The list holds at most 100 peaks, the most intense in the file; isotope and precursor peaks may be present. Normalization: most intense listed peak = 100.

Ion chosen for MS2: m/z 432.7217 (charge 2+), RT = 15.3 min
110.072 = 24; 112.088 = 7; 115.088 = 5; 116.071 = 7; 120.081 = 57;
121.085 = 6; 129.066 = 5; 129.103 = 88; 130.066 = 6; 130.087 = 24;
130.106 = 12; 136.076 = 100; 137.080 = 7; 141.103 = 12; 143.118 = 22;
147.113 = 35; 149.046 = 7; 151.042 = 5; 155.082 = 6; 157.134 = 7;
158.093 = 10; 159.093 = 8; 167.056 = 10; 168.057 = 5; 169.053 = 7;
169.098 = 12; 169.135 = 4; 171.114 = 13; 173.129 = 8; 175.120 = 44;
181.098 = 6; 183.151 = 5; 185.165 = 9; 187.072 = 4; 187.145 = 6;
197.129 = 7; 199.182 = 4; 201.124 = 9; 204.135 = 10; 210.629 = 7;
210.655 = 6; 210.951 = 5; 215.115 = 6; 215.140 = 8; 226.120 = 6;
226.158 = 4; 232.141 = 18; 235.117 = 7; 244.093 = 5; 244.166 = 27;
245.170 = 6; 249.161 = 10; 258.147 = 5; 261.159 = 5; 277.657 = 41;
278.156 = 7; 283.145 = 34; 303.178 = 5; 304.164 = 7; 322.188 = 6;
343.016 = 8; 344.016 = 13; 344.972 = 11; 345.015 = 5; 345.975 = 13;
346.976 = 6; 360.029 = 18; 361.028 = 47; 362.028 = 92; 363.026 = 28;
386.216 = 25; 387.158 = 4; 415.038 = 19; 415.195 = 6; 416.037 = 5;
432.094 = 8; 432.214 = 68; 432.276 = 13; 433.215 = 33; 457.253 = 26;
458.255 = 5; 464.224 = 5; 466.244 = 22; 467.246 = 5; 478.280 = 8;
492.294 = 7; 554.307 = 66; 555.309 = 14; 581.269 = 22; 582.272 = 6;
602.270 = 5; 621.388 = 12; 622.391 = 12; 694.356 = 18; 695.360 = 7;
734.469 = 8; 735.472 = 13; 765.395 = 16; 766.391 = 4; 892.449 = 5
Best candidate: YFPAGPGR
Estimated confidence: 95%
Mods: none; Elemental formula: C41H57N11O10; Precursor error: -0.2 ppm; Protein's organism: Homo sapiens; Precursor neutral mass: 863.429 Da; Stretches of unproven order: Y1-F2, G5-P6
Fragment assignments:
136.08 imm. Y
554.31 y6+
120.08 imm. F
175.12 y1+
277.66 y6++
283.15 a2+
457.25 y5+
386.22 y4+
232.14 y2+
555.31 y6+ isotope
158.09 y1-NH3+
278.16 y6++ isotope
137.08 imm. Y isotope
112.09 imm. R-NH3
226.12 PAG internal
121.09 imm. F isotope
215.12 y2-NH3+
458.26 y5+ isotope
Apparently also in the isolation window: VAIDAGYR, 2+, precursor 432.73. Ions: b2+ 171.11, y4+ 466.24, y5+ 581.27, y6+ 694.36, y7+ 765.40

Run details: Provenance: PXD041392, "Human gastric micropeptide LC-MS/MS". Sample organism: Homo sapiens. The protease here was trypsin. The spectra were recorded on Orbitrap Fusion Lumos.